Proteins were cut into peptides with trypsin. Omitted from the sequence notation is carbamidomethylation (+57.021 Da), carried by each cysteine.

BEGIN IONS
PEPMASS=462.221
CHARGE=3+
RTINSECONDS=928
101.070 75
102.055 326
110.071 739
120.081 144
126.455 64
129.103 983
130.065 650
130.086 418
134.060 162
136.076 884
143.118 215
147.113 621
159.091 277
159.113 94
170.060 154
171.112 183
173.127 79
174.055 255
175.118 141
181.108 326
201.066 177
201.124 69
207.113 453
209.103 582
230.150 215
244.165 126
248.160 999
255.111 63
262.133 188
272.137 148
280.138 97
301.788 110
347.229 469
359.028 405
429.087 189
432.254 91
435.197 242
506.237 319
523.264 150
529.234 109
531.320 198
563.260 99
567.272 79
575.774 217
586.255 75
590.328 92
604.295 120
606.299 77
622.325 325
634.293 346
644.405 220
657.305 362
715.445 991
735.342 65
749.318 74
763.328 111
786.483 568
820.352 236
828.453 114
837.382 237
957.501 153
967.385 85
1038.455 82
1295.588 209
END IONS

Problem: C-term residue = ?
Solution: It is lysine (K).

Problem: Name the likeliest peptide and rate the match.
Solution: AYRDQEGW(diox)VTK
Estimated confidence: 0.90

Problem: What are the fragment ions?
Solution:
147.11 → y1+
248.16 → y2+
347.23 → y3+
622.33 → y5+
575.77 → y9++
657.31 → y10++
506.24 → b4+
634.29 → b5+
763.33 → b6+
820.35 → b7+
129.10 → y1-H2O+
130.09 → y1-NH3+
230.15 → y2-H2O+
567.27 → y9-NH3++
1295.59 → y10-H2O+
207.11 → a2+
606.30 → a5+
735.34 → a6+
435.20 → int(YRD)
529.23 → int(RDQE)
563.26 → int(YRDQ)
101.07 → immonium Q
102.06 → immonium E
136.08 → immonium Y
159.09 → immonium W